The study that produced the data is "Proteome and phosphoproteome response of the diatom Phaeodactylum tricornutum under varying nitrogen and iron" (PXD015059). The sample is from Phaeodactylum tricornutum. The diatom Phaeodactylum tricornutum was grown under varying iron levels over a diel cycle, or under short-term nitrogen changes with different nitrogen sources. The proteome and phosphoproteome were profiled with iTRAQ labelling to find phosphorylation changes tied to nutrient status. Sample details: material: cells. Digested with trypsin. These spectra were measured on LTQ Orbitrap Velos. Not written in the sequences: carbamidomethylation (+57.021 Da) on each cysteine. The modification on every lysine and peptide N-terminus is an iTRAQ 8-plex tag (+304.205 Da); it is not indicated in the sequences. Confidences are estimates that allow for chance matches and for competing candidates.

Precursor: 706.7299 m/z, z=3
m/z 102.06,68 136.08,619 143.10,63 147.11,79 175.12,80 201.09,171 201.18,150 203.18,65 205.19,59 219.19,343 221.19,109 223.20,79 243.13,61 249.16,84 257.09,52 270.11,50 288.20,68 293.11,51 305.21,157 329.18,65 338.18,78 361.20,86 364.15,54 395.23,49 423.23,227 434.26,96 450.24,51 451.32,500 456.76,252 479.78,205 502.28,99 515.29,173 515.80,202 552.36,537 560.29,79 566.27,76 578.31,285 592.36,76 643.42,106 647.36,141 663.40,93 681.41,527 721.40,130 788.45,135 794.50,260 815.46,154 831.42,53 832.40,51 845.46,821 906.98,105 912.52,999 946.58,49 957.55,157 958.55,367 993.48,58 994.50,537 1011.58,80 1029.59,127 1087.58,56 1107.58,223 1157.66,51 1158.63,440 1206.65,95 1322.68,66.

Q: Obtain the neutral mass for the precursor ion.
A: The m/z less the proton mass (1.00728), all multiplied by 3, is 2117.168 Da.

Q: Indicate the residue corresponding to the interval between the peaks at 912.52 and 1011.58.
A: The observed gap, 99.06, agrees with the residue mass of valine (V), 99.07.

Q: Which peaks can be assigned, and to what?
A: 102.06 -> immonium E, 175.12 -> y1, 270.11 -> PGD internal, 288.20 -> y2, 456.76 -> y8^2, 592.36 -> b3, 643.42 -> y5, 721.40 -> b4, 815.46 -> y7, 912.52 -> y8, 994.50 -> b7, 1011.58 -> y9, 1107.58 -> b8, 1206.65 -> b9

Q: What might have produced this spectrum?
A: SSLEASDLVPGDIIELR (0.90)

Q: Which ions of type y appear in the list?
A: y1, y2, y5, y7, y8 and y9.

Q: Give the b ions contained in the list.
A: b3, b4, b7, b8 and b9.

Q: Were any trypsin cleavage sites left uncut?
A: No missed sites.

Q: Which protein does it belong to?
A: P-type Ca(2+) transporter (PTTT1_LOCUS42173, A0A8J9SCB4), residues 128 to 144.